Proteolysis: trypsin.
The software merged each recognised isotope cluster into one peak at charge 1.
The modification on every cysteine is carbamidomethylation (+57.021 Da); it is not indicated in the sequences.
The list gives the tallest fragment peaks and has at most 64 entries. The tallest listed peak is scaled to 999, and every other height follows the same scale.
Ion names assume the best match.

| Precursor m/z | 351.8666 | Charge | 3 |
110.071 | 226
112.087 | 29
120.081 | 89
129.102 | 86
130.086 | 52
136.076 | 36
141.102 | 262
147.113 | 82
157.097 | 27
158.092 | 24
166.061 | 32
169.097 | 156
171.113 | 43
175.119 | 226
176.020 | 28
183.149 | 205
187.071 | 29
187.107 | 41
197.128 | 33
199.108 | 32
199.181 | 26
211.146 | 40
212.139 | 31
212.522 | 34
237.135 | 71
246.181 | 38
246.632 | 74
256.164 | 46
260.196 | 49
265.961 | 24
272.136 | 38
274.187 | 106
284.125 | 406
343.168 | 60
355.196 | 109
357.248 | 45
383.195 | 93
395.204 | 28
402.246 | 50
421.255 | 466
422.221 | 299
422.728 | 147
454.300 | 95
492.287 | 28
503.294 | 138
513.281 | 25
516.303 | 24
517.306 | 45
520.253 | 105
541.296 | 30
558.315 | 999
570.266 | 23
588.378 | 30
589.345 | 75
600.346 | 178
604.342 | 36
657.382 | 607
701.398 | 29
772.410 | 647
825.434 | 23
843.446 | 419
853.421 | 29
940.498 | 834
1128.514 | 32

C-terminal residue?
Arginine [R].

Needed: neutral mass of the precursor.
The m/z less the proton mass (1.00728), all multiplied by 3, is 1052.578 Da.

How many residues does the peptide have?
Residue count: 9.

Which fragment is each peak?
175.119  y1 +R
274.187  y2 +V
421.255  y3 +F
558.315  y4 +H
657.382  y5 +V
772.410  y6 +D
843.446  y7 +A
940.498  y8 +P
211.146  b2 +LP
158.092  y1-17
825.434  y7-18
183.149  a2
141.102  internal PA-28
169.097  internal PA
187.071  internal AD
237.135  internal VH
284.125  internal PAD
383.195  internal PADV
520.253  internal PADVH
110.071  immonium H
112.087  immonium R-17
120.081  immonium F

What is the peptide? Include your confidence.
1) LPADVHFVR (prob. 0.99)

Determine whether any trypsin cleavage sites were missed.
Zero missed sites.

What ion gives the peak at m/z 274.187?
m/z 274.187 corresponds to y2, i.e. the last 2 residues (VR), charge 1+.

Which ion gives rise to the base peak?
The annotation at m/z 558.315 is y4, which stands for the last 4 residues (HFVR), charge 1+.

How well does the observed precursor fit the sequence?
The m/z calculates to 351.8662, so the error is +1.2 ppm.